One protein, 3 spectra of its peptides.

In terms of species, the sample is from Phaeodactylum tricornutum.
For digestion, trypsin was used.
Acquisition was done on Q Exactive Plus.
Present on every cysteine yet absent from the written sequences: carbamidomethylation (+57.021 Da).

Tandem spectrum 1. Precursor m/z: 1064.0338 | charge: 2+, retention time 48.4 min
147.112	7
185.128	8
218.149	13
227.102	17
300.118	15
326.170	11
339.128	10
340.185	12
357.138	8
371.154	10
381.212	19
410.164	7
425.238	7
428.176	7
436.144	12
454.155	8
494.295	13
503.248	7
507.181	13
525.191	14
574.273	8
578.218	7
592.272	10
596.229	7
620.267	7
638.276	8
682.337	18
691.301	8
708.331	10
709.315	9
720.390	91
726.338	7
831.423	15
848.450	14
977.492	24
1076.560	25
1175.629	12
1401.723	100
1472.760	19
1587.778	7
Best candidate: LANGPSDAPEVVEQPELYAK
Reliability: 0.99
Annotated peaks: 1401.723 y12, 720.390 y6, 1076.560 y9, 977.492 y8, 381.212 y3, 1472.760 y13, 682.337 PEVVEQ internal, 227.102 PE internal, 831.423 y7-NH3, 300.118 PSD internal, 848.450 y7, 494.295 y4, 218.149 y2, 340.185 PEL internal, 1175.629 y10, 326.170 PEV internal, 708.331 b8-H2O, 371.154 PSDA internal, 709.315 b8-NH3, 638.276 b7-NH3, 357.138 GPSD internal, 185.128 b2, 503.248 PELY internal, 147.112 y1, 425.238 PEVV internal, 726.338 b8, 1587.778 y14

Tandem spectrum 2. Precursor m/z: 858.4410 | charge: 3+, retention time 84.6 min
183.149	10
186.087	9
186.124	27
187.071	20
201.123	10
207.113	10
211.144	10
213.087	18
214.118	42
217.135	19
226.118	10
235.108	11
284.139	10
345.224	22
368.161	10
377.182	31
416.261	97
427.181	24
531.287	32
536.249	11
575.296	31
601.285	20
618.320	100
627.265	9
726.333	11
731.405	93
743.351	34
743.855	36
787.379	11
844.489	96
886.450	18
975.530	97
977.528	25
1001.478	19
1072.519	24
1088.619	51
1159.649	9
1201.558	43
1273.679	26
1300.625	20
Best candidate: KPWYPDVDAEVNALMLLSDAGIR
Reliability: 0.99
Annotated peaks: 618.320 y6, 416.261 y4, 975.530 y9, 844.489 y8, 731.405 y7, 1088.619 y10, 1201.558 b10, 214.118 VN internal, 743.855 b13 2+ 13C, 743.351 b13 2+, 531.287 y5, 575.296 b4, 186.124 VN-CO internal, 1273.679 y12, 427.181 PDVD internal, 1072.519 b9, 345.224 y3, 187.071 DA internal, 1300.625 b11, 601.285 b10 2+, 1001.478 b8, 886.450 b7, 213.087 PD internal, 787.379 b6, 284.139 PW internal, 201.123 LS internal, 627.265 PDVDAE internal, 186.087 NA internal, 1159.649 y11

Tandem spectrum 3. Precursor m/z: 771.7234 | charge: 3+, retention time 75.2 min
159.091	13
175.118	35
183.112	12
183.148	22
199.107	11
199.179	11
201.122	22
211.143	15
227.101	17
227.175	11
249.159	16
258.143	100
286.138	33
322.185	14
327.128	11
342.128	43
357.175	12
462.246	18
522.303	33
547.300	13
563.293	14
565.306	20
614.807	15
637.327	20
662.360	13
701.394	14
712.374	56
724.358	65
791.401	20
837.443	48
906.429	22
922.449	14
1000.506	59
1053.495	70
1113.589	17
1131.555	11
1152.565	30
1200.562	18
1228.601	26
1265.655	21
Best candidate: AHLATAFPEDFLYLSDAYIR
Reliability: 0.99
Annotated peaks: 1053.495 b10, 724.358 y6, 1000.506 y8, 712.374 b7, 837.443 y7, 342.128 PED internal, 175.118 y1, 522.303 y4, 201.122 LS internal, 565.306 b6, 637.327 y5, 1200.562 b11, 1113.589 y9, 227.101 PE internal, 322.185 b3, 547.300 b6-H2O, 183.112 LS-H2O internal, 199.107 PE-CO internal

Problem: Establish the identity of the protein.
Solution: CRAL-TRIO domain-containing protein (PTTT1_LOCUS11719, A0A8J9X0J1).

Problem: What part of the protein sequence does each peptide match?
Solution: AHLATAFPEDFLYLSDAYIR (40-59), LANGPSDAPEVVEQPELYAK (104-123), KPWYPDVDAEVNALMLLSDAGIR (156-178).

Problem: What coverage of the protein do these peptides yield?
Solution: They cover 19% of the protein, 63 of its 326 residues.